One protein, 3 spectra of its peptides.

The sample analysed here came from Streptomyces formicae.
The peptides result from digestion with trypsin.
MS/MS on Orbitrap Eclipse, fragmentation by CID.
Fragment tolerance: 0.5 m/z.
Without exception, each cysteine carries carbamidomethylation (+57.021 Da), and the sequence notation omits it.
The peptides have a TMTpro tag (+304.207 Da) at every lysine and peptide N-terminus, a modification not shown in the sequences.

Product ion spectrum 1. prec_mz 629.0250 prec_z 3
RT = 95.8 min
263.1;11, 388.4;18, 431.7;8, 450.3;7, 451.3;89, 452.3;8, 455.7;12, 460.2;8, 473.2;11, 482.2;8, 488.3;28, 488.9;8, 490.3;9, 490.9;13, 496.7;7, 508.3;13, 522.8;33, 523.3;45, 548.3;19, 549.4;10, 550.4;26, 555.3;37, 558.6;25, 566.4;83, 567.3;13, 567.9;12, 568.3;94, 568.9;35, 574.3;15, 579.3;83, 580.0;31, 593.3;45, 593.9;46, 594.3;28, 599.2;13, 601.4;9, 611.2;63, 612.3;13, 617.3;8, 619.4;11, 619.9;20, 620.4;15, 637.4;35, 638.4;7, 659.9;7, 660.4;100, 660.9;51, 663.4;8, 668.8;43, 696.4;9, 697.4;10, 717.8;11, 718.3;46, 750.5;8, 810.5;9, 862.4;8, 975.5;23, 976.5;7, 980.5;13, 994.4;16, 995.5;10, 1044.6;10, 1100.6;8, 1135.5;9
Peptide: DIDTLLCLADK [very high, 99%]
Fragment matches:
m/z 451.3: y_1
m/z 566.4: y_2
m/z 637.4: y_3
m/z 750.5: y_4
m/z 455.7: y_5 2+
m/z 568.9: y_7 2+
m/z 862.4: b_5
m/z 431.7: b_5 2+
m/z 975.5: b_6
m/z 488.3: b_6 2+
m/z 1135.5: b_7
m/z 568.3: b_7 2+
m/z 660.4: b_9 2+
m/z 718.3: b_10 2+
m/z 548.3: y_2-H2O
m/z 619.4: y_8 2+ or y_3-H2O
m/z 620.4: a_3 or y_3-NH3
m/z 452.3: y_1 M+1
m/z 567.3: y_2 M+1
m/z 638.4: y_3 M+1
m/z 976.5: b_6 M+1

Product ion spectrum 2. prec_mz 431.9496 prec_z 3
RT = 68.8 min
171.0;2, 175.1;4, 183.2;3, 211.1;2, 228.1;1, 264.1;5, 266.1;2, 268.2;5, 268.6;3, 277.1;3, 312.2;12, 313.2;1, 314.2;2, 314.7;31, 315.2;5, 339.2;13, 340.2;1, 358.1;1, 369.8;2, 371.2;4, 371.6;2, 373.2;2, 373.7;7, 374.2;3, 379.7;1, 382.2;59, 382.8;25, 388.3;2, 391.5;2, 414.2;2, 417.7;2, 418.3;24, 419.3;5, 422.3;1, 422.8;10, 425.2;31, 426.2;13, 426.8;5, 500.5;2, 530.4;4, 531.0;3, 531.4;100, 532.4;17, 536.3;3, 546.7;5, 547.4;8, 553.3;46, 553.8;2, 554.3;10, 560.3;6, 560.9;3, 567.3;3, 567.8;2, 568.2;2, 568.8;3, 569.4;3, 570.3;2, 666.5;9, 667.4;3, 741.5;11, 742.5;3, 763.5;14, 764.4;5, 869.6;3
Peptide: IIPLQIHR [very high, 99%]
Fragment matches:
m/z 175.1: y_1
m/z 312.2: y_2
m/z 425.2: y_3
m/z 553.3: y_4
m/z 277.1: y_4 2+
m/z 666.5: y_5
m/z 763.5: y_6
m/z 382.2: y_6 2+
m/z 418.3: b_1
m/z 531.4: b_2
m/z 314.7: b_3 2+
m/z 741.5: b_4
m/z 869.6: b_5
m/z 560.3: b_7 2+
m/z 536.3: y_4-NH3
m/z 419.3: b_1 M+1
m/z 532.4: b_2 M+1
m/z 667.4: y_5 M+1
m/z 742.5: b_4 M+1
m/z 764.4: y_6 M+1

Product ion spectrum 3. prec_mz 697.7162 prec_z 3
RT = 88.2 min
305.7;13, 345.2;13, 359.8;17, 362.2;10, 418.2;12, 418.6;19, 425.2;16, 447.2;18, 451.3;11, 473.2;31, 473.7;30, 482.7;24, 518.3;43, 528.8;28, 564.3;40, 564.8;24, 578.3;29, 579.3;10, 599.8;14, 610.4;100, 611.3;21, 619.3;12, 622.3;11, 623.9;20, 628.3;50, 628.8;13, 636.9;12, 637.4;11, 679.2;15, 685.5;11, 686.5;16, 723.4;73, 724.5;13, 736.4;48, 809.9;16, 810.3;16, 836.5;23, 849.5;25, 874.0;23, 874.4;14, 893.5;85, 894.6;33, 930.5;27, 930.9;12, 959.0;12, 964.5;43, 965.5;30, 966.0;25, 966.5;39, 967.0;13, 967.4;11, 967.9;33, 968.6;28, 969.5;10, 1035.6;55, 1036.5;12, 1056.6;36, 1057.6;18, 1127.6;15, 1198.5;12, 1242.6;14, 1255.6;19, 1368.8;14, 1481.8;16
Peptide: ICTGLDAYGLLHQLGR [very high, 99%]
Fragment matches:
m/z 345.2: y_3
m/z 473.2: y_4
m/z 610.4: y_5
m/z 305.7: y_5 2+
m/z 723.4: y_6
m/z 362.2: y_6 2+
m/z 836.5: y_7
m/z 893.5: y_8
m/z 447.2: y_8 2+
m/z 1056.6: y_9
m/z 528.8: y_9 2+
m/z 1127.6: y_10
m/z 564.3: y_10 2+
m/z 1242.6: y_11
m/z 622.3: y_11 2+
m/z 418.2: b_1
m/z 578.3: b_2
m/z 679.2: b_3
m/z 736.4: b_4
m/z 849.5: b_5
m/z 964.5: b_6
m/z 1035.6: b_7
m/z 518.3: b_7 2+
m/z 1198.5: b_8
m/z 599.8: b_8 2+
m/z 1255.6: b_9
m/z 628.3: b_9 2+
m/z 1368.8: b_10
m/z 1481.8: b_11
m/z 809.9: b_12 2+
m/z 874.0: b_13 2+
m/z 930.5: b_14 2+
m/z 959.0: b_15 2+
m/z 619.3: b_9-H2O 2+
m/z 579.3: b_2 M+1
m/z 611.3: y_5 M+1
m/z 724.5: y_6 M+1
m/z 894.6: y_8 M+1
m/z 965.5: b_6 M+1
m/z 1036.5: b_7 M+1
m/z 1057.6: y_9 M+1

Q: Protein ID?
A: ATP-grasp domain-containing protein (KY5_4565, A0A291QDP5).

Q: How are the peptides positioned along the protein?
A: DIDTLLCLADK (86-96), IIPLQIHR (203-210), ICTGLDAYGLLHQLGR (290-305).

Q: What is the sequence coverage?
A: They account for 35 of the protein's 403 residues (9%).